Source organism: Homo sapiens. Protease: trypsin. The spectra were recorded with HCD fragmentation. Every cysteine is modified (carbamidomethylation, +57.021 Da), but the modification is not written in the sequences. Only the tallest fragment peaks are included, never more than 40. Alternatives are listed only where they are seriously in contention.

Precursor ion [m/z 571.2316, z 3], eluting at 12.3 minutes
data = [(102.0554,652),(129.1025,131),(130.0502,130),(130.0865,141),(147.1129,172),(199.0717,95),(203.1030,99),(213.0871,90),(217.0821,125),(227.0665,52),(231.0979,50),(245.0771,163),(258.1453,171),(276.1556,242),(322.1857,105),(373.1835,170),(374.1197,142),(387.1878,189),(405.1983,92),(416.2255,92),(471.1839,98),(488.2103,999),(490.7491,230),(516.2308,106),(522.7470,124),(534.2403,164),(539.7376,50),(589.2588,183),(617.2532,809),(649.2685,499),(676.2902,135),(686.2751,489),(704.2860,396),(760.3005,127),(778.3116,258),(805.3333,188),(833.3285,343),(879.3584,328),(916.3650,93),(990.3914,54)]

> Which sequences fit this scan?
RSEDESETEDEEEK (secure, 99%)

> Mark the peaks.
ion	m/z
E immonium	102.06
y1-H2O	129.10
y1-NH3	130.09
y1	147.11
internal-SE-H2O	199.07
y3^2+	203.10
internal-ET-H2O	213.09
internal-SE	217.08
internal-ED-H2O	227.07
internal-ET	231.10
internal-ED	245.08
y2-H2O	258.15
y2	276.16
b3	373.18
internal-EDE	374.12
y3-H2O	387.19
y3	405.20
b4-NH3	471.18
b4	488.21
y4-H2O	516.23
y4	534.24
a5	589.26
b5	617.25
y5	649.27
a6	676.29
b6-H2O	686.28
b6	704.29
y6-H2O	760.30
y6	778.31
a7	805.33
b7	833.33
y7	879.36
b8-H2O	916.37
y8-H2O	990.39

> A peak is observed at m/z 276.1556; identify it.
m/z 276.1556 corresponds to y2, i.e. the last 2 residues (EK), charge 1+.